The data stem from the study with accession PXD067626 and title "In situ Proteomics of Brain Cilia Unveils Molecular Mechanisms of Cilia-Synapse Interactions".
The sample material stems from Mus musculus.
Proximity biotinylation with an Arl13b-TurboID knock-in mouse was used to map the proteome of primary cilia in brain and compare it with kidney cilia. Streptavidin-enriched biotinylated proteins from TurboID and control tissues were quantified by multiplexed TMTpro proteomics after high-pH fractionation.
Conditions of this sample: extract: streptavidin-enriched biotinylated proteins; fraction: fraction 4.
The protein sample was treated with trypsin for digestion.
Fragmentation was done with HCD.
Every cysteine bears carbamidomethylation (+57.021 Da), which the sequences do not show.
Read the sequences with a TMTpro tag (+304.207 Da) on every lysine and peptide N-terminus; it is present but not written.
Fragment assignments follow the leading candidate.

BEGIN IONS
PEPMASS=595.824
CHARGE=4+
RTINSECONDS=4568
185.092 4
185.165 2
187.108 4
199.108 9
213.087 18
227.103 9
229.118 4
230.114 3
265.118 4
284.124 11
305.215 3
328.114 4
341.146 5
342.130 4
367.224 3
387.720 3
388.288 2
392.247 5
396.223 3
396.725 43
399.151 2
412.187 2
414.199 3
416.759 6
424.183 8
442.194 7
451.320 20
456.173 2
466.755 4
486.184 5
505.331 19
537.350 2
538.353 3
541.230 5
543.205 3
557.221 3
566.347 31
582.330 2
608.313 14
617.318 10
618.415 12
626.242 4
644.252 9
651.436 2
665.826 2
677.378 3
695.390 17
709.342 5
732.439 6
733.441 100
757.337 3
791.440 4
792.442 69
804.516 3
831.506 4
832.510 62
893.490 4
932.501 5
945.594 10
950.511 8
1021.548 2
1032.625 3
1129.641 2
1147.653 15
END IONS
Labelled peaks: 451.32 y1+, 566.35 y2+, 695.39 y3+, 792.44 y4+, 396.73 y4++, 893.49 y5+, 950.51 y6+, 1021.55 y7+, 617.32 y9++, 392.25 b1+, 505.33 b2+, 618.42 b3+, 733.44 b4+, 832.51 b5+, 945.59 b6+, 1032.63 b7+, 1147.65 b8+, 677.38 y3-H2O+, 387.72 y4-H2O++, 932.50 y6-H2O+, 466.76 y6-H2O++, 608.31 y9-H2O++, 665.83 y10-H2O++, 709.34 y11-H2O++, 1129.64 b8-H2O+, 804.52 a5+, 185.09 internal DP-CO, 199.11 internal TP, 213.09 internal DP, 227.10 internal PE, 229.12 internal LD, 230.11 internal AGT, 284.12 internal PDA, 328.11 internal DPD, 341.15 internal PDAG, 342.13 internal PED, 399.15 internal DPDA, 442.19 internal PDAGT, 305.22 whole tag
Top hit: SLLDVISDPDAGTPEDK - 99%
Modifications: only the fixed ones
Monoisotopic mass: 2379.2666 Da
Intensity explained: 86%
Cleavages seen: 15 of 16
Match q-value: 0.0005
Protein: Sec1 family domain-containing protein 1 (Scfd1, Q8BRF7)
Location: 434-450
Protein's organism: Mus musculus
Residues the ladder does not order: P9-D10